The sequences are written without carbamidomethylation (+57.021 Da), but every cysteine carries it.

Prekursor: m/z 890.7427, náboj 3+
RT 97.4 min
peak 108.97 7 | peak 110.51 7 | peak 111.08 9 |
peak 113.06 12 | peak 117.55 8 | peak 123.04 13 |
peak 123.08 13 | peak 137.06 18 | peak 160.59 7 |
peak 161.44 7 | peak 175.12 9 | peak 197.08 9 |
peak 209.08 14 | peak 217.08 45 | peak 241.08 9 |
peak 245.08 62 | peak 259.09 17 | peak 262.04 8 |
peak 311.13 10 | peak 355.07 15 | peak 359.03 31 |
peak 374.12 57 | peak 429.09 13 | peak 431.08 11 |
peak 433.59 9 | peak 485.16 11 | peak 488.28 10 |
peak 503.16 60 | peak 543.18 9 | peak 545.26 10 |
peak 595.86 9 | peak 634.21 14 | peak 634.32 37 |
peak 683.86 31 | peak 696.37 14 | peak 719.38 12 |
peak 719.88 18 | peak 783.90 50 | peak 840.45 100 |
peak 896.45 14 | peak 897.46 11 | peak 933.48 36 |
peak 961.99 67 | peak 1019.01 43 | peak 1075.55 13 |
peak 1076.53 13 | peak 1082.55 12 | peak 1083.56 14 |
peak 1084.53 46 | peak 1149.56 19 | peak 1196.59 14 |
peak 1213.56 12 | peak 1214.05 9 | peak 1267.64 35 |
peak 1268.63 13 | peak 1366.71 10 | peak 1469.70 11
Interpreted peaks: y16++ 840.45, y18++ 961.99, b2 245.08, b4 503.16, b3 374.12, y15++ 783.90, y20++ 1084.53, a2 217.08, y19++ 1019.01, y12++ 634.32, y17++ 933.48, y12 1267.64, y13++ 683.86, y14++ M+1 719.88, int. EE 259.09, y6 696.37, b5 634.21, y11 1196.59, y10 M+1 1083.56, y8 896.45, y20-H2O++ 1075.55, y22++ 1213.56, y10 1082.55, y14++ 719.38, b4-H2O 485.16, y4 488.28, y13 1366.71, y1 175.12, int. EE-H2O 241.08
Peptide: DEEEMNGWLEAVANSVAEHAEIAR
Match probability: 0.99
Molecular formula: C112H172N32O42S | Monoisotopic mass: 2669.2028 Da | Precursor error: +1.3 ppm | Share of listed intensity explained: 73% | Bond coverage: 17 of 23 | Order taken from the database: D1-E2, S15-V16, A17-E18, H19-A20, E21-A23

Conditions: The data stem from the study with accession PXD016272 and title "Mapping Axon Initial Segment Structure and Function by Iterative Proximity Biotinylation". The sample derives from Rattus norvegicus. Sample conditions: strain: Sprague-Dawley; material: primary hippocampal neurons; extract: streptavidin pull-down of biotinylated proteins. For digestion, trypsin was used. Peptide fragmentation: HCD.